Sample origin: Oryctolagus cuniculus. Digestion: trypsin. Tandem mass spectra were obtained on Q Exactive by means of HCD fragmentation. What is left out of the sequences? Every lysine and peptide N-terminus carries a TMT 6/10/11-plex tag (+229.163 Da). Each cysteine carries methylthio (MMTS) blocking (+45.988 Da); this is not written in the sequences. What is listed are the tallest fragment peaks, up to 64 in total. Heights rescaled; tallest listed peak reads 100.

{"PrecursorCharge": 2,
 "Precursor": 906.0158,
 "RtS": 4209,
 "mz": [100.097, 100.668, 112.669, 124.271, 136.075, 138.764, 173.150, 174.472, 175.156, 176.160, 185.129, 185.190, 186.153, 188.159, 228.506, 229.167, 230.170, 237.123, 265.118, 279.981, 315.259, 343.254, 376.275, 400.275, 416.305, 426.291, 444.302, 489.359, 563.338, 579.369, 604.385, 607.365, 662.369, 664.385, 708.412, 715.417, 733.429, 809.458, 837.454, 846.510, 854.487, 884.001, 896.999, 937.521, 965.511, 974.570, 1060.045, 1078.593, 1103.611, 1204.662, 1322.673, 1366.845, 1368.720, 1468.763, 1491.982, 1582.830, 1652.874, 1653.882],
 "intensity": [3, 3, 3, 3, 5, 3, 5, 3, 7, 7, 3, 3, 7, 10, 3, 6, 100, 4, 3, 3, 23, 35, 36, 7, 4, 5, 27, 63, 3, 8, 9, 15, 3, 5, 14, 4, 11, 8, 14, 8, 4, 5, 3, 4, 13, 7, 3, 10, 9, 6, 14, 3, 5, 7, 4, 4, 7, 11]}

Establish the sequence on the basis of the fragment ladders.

The precursor has m/z 906.0158 and charge 2+, which gives a neutral mass of 1810.017 Da.

y ladder (C-terminus first), start = water + proton (19.018):
y1 376.275: +357.257 = K(+229.16)
y2 489.359: +113.084 = L/I
y3 604.385: +115.026 = D
y4 733.429: +129.044 = E
y5 846.510: +113.081 = L/I
y6 974.570: +128.060 = Q
y7 1103.611: +129.041 = tentatively E
y8 1204.662: +101.051 = T
y10 1468.763: +264.101 = a gap (could be T + Y, in either order)
The gap from the last y ion to the whole peptide (MH+) is 342.26, which corresponds to L/I with the terminal +229.16

b series | from N-terminus | start H+ (1.007):
b1 343.254: +342.247 = L/I with the terminal +229.16
b2 444.302: +101.048 = T
b3 607.365: +163.063 = Y
b4 708.412: +101.047 = T
b5 837.454: +129.042 = tentatively E
b6 965.511: +128.057 = Q
b7 1078.593: +113.082 = L/I
b9 1322.673: +244.080 = a gap (could be D + E, or M(+15.99) + P, in either order)
Gap between the last b ion and the whole peptide (MH+, less water): 470.34 = a gap (could be K(+229.16) + L/I, in either order)

That gives LTYT(129.042 Da)QLEDLK; these steps do not settle the rest. L = Leu or Ile.

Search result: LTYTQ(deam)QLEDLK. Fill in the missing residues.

- Q(deam): calculated 129.043, observed 129.042
The peptide's calculated mass is 1810.013 Da.

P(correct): 0.99
Matched peaks: immonium Y (136.075), tag ion (230.170), internal TY-CO (237.123), internal TY (265.118), a1 (315.259), b1 (343.254), y1 (376.275), a2 (416.305), b2-H2O (426.291), b2 (444.302), y2 (489.359), a3 (579.369), y3 (604.385), b3 (607.365), b4 (708.412), y4-H2O (715.417), y4 (733.429), a5 (809.458), b5 (837.454), y5 (846.510), precursor-H2O++ (896.999), a6 (937.521), b6 (965.511), y6 (974.570), b7 (1078.593), y7 (1103.611), y8 (1204.662), b9 (1322.673), y10 (1468.763)